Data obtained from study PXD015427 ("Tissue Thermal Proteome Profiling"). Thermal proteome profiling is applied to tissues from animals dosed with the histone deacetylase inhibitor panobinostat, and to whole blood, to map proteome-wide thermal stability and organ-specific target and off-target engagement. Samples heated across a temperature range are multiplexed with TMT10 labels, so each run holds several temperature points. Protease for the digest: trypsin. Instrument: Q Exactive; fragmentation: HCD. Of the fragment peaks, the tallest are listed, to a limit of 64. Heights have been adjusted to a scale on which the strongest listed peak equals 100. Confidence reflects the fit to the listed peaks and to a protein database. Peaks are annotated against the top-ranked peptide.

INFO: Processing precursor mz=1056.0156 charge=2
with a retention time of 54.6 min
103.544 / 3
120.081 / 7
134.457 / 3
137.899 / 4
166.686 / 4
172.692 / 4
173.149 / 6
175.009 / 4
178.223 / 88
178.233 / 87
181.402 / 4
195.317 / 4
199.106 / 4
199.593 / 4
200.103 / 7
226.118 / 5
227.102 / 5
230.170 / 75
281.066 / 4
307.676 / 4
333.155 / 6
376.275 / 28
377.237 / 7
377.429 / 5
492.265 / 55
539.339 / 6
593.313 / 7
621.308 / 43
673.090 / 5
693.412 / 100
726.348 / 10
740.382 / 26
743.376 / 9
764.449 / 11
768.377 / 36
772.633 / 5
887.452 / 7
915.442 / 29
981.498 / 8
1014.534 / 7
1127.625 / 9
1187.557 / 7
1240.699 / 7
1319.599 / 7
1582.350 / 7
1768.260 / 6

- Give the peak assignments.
  y1 +K[+229.1629] = 376.275 | y2 +Y = 539.339 | y4 +PG = 693.412 | y5 +A = 764.449 | y7 +GC[+57.0215] = 981.498 | b1 +[+229.1629]-F = 377.237 | b2 +D = 492.265 | b3 +E = 621.308 | b4 +F = 768.377 | b5 +F = 915.442 | b8 +SQG = 1187.557 | a3 = 593.313 | a4 = 740.382 | a5 = 887.452 | internal APG = 226.118 | imm F = 120.081 | intact tag = 230.170

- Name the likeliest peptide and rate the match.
  [+229.1629]-FDEFFSQGC[+57.0215]APGYK[+229.1629] (99%)

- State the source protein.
  Serotransferrin (Tf, P12346), residues 497 to 510 (other genes whose proteins hold it: 1).

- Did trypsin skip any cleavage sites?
  The peptide contains none.

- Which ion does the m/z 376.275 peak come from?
  m/z 376.275 = y1; the last residue (K), charge 1+.

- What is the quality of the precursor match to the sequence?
  -3.3 ppm, based on a calculated m/z of 1056.0191.